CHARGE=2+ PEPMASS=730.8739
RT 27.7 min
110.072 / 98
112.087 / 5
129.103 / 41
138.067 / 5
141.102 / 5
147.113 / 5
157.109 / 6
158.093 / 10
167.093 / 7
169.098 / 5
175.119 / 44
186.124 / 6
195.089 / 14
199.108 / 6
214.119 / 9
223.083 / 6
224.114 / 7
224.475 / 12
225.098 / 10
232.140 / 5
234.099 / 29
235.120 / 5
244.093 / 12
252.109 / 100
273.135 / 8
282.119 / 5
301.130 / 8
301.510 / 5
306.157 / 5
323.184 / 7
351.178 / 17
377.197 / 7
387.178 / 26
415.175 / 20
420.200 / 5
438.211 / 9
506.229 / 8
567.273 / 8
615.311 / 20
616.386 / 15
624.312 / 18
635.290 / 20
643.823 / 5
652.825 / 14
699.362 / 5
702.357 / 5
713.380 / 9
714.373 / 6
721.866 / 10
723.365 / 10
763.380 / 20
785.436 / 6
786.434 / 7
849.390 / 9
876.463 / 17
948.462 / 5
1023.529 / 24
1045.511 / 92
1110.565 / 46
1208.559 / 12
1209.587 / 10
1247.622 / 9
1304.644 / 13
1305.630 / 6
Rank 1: (cam)-VGHSFIKEEMAR [0.85]
Mods: carbamidomethylation on the N-terminus; Molecular formula: C63H101N19O19S; Error: +6.2 ppm; Protein: Phosphomannomutase/phosphoglucomutase (OGH68_13780, A0ABY6I626); Location: 307-318; Taxon: Streptomyces peucetius; Neutral mass: 1459.733 Da
Peak annotations:
mz,ion
110.072,immonium H
112.087,immonium R-NH3
129.103,a1
157.109,y1-H2O
158.093,y1-NH3
167.093,int(GH-CO)
175.119,y1
186.124,a2
195.089,int(GH)
214.119,b2
225.098,int(HS)
282.119,int(GHS)
323.184,a3
351.178,b3
377.197,y3
420.200,b4-H2O
438.211,b4
567.273,b5-H2O
615.311,y10-H2O++
624.312,y10++
652.825,y11++
721.866,parent-H2O++
763.380,y6
876.463,y7
1023.529,y8
1110.565,y9
1247.622,y10
1304.644,y11

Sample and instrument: Sampled organism(s): Streptomyces peucetius subsp. caesius. The digestion used trypsin. The instrument was Q Exactive HF, and the fragmentation method was HCD.